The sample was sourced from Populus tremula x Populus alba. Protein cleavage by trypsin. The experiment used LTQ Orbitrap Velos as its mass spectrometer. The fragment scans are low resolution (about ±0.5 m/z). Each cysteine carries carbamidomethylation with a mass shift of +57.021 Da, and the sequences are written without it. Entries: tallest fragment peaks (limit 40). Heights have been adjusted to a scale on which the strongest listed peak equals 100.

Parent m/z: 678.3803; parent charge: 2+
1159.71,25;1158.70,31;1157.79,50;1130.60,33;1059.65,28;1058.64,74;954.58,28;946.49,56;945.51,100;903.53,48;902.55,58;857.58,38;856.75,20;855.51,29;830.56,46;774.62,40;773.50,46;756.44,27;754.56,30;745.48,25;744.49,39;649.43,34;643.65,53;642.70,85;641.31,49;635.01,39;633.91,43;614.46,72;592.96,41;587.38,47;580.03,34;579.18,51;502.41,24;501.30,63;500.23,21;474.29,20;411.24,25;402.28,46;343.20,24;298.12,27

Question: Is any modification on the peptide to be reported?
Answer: Negative.

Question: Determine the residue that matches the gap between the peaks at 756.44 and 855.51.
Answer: A difference of 99.07 is observed; it matches valine (V), residue mass 99.07.

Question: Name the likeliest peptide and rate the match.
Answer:
1. VVVLDDDVVVQR (prob. 99%)

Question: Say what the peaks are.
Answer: y_3 402.28 | y_4 501.30 | y_7 830.56 | y_8 945.51 | y_9 1058.64 | y_10 1157.79 | b_3 298.12 | b_4 411.24 | b_6 641.31 | b_7 756.44 | b_8 855.51 | b_9 954.58 | y_4+i 502.41 | y_8+i 946.49 | y_9+i 1059.65 | y_10+i 1158.70

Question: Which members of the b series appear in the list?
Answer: b3, b4, b6, b7, b8 and b9.

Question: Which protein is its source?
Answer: Hexosyltransferase (POPTR_006G114300, A0A2K2A0I3, Populus trichocarpa), residues 440 to 451; it is shared, with other genes numbering 7.

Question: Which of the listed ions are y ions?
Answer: y3, y4, y7, y8, y9 and y10.

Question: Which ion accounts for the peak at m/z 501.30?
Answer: m/z 501.30 is identified as y_4, representing the last 4 residues (VVQR), charge 1+.